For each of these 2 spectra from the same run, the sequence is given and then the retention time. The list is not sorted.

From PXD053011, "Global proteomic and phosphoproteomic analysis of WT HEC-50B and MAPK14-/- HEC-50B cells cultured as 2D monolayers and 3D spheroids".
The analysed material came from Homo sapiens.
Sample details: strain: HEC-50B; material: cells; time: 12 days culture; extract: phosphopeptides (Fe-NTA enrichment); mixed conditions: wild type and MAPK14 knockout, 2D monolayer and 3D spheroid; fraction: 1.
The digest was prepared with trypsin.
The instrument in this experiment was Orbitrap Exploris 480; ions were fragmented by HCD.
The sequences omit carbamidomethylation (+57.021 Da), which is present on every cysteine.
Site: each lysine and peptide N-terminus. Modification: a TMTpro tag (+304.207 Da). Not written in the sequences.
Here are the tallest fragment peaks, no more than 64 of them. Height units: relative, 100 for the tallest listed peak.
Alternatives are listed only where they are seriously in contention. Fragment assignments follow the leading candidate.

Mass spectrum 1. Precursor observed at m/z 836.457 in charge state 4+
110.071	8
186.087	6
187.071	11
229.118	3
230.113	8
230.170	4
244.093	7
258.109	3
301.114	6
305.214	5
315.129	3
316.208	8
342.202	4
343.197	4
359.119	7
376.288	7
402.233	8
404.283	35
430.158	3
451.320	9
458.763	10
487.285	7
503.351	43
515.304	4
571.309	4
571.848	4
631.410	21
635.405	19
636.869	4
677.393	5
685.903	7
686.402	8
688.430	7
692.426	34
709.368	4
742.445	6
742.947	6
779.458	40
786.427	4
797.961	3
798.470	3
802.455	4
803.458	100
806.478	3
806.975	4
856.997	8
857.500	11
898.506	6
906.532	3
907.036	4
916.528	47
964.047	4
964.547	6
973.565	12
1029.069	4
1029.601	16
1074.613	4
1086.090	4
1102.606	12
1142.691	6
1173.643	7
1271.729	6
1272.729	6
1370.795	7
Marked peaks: 451.320 (y1 +K), 635.405 (y3 +PS), 692.426 (y4 +G), 779.458 (y5 +S), 458.763 (y6^2 +H), 1029.601 (y7 +L), 515.304 (y7^2), 1142.691 (y8 +I), 571.848 (y8^2), 1271.729 (y9 +E), 1370.795 (y10 +V), 685.903 (y10^2), 742.445 (y11^2 +I), 806.478 (y12^2 +Q), 856.997 (y13^2 +T), 906.532 (y14^2 +V), 964.047 (y15^2 +D), 404.283 (b1 +V), 503.351 (b2 +V), 631.410 (b3 +Q), 688.430 (b4 +G), 803.458 (b5 +D), 973.565 (b7 +IG), 1102.606 (b8 +E), 1173.643 (b9 +A), 898.506 (y6-H2O), 677.393 (y10-NH3^2), 797.961 (y12-NH3^2), 786.427 (b5-NH3), 376.288 (a1), 1074.613 (a8), 186.087 (internal QG), 187.071 (internal GE), 229.118 (internal DI), 230.113 (internal TQ), 244.093 (internal NE), 258.109 (internal GEA), 301.114 (internal QGD), 315.129 (internal EAN), 342.202 (internal IVE), 343.197 (internal TQI), 359.119 (internal NED), 430.158 (internal ANED), 110.071 (imm(H)), 305.214 (tag ion), 686.402 (y10^2+i), 742.947 (y11^2+i), 798.470 (y12-NH3^2+i), 806.975 (y12^2+i), 857.500 (y13^2+i), 907.036 (y14^2+i), 964.547 (y15^2+i), 1272.729 (y9+i)
Possible sequences:
1. VVQGDIGEANEDVTQIVEILHSGPSK | secure
Retention time: 84.5 min

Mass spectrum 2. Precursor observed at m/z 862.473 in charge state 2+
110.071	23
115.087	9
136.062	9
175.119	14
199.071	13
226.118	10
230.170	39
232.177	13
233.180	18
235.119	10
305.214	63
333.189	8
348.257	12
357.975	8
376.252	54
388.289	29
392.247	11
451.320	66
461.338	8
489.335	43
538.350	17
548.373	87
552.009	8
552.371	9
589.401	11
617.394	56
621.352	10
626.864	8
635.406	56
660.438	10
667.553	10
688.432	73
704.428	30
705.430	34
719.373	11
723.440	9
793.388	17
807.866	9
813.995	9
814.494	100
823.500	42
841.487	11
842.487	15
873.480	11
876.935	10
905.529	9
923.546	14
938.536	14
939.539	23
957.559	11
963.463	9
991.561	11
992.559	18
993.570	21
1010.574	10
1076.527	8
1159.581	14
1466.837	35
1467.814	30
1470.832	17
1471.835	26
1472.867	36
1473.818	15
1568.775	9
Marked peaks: 451.320 (y1 +K), 538.350 (y2 +S), 635.406 (y3 +P), 376.252 (b1 +A), 489.335 (b2 +L), 617.394 (b3 +Q), 688.432 (b4 +A), 704.428 (y4-H3PO4), 841.487 (y5-H3PO4), 938.536 (y6-H3PO4), 991.561 (b7-H3PO4), 348.257 (a1), 461.338 (a2), 589.401 (a3), 660.438 (a4), 110.071 (imm(H)), 305.214 (tag ion)
Possible sequences:
1. ALQAPHS[Phospho]PSK | secure
Retention time: 38.7 min